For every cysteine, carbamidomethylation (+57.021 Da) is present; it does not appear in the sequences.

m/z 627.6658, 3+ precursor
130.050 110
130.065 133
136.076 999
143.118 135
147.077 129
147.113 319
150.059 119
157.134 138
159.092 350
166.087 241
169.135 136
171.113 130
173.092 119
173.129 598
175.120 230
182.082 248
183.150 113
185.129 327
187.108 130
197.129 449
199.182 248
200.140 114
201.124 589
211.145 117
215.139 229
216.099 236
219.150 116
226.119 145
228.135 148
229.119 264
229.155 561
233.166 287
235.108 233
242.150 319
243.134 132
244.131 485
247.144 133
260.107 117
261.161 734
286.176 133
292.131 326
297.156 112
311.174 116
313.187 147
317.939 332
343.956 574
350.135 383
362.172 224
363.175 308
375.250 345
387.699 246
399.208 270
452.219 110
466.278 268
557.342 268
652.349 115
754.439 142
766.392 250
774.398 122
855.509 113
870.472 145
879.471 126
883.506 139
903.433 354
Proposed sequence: HHIASLDEVLNGGFIMK
Certainty: more likely than not, 75%
Precursor neutral mass: 1879.976 Da
Ion assignments: y1 at 147.113 | y6 at 652.349 | y7 at 766.392 | y8 at 879.471 | b7 at 774.398 | b7^2 at 387.699 | b8 at 903.433 | b8^2 at 452.219

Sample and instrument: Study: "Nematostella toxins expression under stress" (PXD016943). The sample comes from Nematostella vectensis. Three female polyps per tube frozen in liquid nitrogen, lysed in 8 M urea/400 mM ammonium bicarbonate, centrifuged, BCA assay; 10 µg protein analysed by LC-MS/MS on Q Exactive Plus, label-free quantification, technical triplicates. Recorded for this sample: material: whole polyps (3 females pooled); strain: North Carolina population; treatment: control (20 °C, normal conditions). Proteins were subjected to digestion with trypsin. The spectra were recorded with HCD fragmentation.